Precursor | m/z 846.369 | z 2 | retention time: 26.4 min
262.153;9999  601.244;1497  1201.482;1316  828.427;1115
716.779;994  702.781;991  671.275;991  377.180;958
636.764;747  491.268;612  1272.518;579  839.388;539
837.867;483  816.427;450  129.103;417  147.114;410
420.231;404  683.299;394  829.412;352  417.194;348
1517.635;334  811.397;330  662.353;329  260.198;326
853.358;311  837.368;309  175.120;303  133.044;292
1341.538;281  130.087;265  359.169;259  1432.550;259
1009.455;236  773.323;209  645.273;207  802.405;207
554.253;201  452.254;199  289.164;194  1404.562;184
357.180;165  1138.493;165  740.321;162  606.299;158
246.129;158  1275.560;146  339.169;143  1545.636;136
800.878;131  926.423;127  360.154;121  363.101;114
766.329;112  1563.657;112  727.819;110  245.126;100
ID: (+42.01)-MSRHEGVSC(+57.02)DAC(+57.02)LK
How sure: 0.99
Modified residues: acetylation on the N-terminus, carbamidomethylation on C9 and carbamidomethylation on C12; Elemental formula: C66H110N22O24S3; Calculated mass: 1690.7225 Da; Bonds covered: 11 of 13; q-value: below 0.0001; Observed mass: 1690.723 Da; Residues the ladder does not order: M1-R3
Ion assignments:
m/z 601.244: b10^2
m/z 1201.482: b10
m/z 716.779: b12^2
m/z 636.764: b11^2
m/z 491.268: y4
m/z 1272.518: b11
m/z 839.388: b7
m/z 837.867: prec-NH3^2
m/z 129.103: y1-H2O
m/z 147.114: y1
m/z 420.231: y3
m/z 683.299: b5
m/z 417.194: b3
m/z 1517.635: a13
m/z 811.397: a7
m/z 260.198: y2
m/z 853.358: y7
m/z 837.368: prec-H2O^2
m/z 133.044: Imm-C(cam)
m/z 130.087: y1-NH3
m/z 1432.550: b12
m/z 1009.455: y9
m/z 773.323: b13^2
m/z 554.253: b4
m/z 1404.562: a12
m/z 1138.493: y10
m/z 740.321: b6
m/z 606.299: y5
m/z 1275.560: y11
m/z 1545.636: b13
m/z 926.423: b8
m/z 363.101: SC(+57.02)D internal
m/z 766.329: y6

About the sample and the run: Peptides were produced with trypsin as the protease. Instrument: Orbitrap Exploris 480; fragmentation: HCD.